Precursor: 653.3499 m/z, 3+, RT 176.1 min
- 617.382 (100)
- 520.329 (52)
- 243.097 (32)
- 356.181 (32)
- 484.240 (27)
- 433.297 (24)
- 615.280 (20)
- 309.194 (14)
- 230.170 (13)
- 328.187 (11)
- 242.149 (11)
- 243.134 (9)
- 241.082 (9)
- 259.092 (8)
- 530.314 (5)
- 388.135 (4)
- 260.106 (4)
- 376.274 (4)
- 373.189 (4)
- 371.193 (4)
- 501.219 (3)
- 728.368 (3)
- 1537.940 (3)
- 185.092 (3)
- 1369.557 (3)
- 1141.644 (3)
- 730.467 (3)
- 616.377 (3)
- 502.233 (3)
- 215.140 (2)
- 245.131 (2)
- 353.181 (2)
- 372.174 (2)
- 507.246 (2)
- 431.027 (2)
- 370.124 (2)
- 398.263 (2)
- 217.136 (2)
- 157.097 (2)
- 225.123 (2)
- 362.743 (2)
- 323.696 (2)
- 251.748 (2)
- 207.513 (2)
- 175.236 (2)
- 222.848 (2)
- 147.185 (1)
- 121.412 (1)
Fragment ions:
m/z 157.097: PS-CO internal
m/z 185.092: PS internal
m/z 215.140: EL-CO internal
m/z 217.136: ML-CO internal
m/z 225.123: EL-H2O internal
m/z 230.170: cleaved tag
m/z 241.082: EE-H2O internal
m/z 242.149: LQ internal
m/z 243.097: b2
m/z 243.134: EL internal
m/z 245.131: ML internal
m/z 259.092: EE internal
m/z 260.106: QM internal
m/z 309.194: y4²⁺
m/z 328.187: a3
m/z 353.181: ELQ-H2O internal
m/z 356.181: b3
m/z 370.124: EEE-H2O internal
m/z 371.193: ELQ internal
m/z 372.174: LEE internal
m/z 373.189: LQM internal
m/z 376.274: y1
m/z 388.135: EEE internal
m/z 433.297: y2
m/z 484.240: b4
m/z 501.219: LEEE internal
m/z 502.233: ELQM internal
m/z 520.329: y3
m/z 615.280: b5
m/z 617.382: y4
m/z 728.368: b6
m/z 730.467: y5
Proposed peptide: [Acetyl]-AELQMLLEEEIPSGK[TMT6plex]
How sure: secure, 99%
Calculated monoisotopic mass: 1957.0281 Da; Precursor mass error: -0.1 ppm; Explained intensity: 92%; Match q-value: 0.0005; Source protein: Abl interactor 1 (ABI1, Q8IZP0); Position in protein: 2-16; Organism: Homo sapiens; Precursor neutral mass: 1957.028 Da

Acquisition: Source organism: Homo sapiens. Protease for the digest: trypsin. MS2 spectra: HCD, acquired on Q Exactive.